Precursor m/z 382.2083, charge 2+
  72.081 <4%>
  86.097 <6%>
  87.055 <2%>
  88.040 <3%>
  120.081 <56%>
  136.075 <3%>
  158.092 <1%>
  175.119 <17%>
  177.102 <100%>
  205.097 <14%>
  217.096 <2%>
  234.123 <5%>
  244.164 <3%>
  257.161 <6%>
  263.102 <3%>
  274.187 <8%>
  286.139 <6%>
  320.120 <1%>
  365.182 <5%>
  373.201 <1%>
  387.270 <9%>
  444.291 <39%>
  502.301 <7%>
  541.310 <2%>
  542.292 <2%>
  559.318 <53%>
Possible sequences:
1) GFDGLVR | very strong
Modified residues: none | Elemental formula: C34H54N10O10 | Error: -0.5 ppm | Cleavages seen: 5 of 6 | Protein: Enoyl reductase (ER) domain-containing protein (SMACR_08655, A0A8S8ZHV9) | Neutral mass: 762.402 Da
Fragment matches: 177.10 -> a2 | 120.08 -> imm(F) | 559.32 -> y5 | 444.29 -> y4 | 175.12 -> y1 | 205.10 -> b2 | 387.27 -> y3 | 274.19 -> y2 | 86.10 -> imm(L/I) | 286.14 -> DGL internal | 257.16 -> y2-NH3 | 72.08 -> imm(V) | 88.04 -> imm(D) | 263.10 -> FD internal | 541.31 -> y5-H2O | 542.29 -> y5-NH3 | 373.20 -> parent-H2O++ | 158.09 -> y1-NH3 | 320.12 -> b3

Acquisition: The biological source of the sample is Sordaria macrospora. Sample details: strain: R19027 (wild type); genotype: wild type; genome: PRJNA391581; material: mycelium; time: 7 days; medium: BMM liquid medium; method: trypsin digestion, pH 8. Proteolysis: trypsin.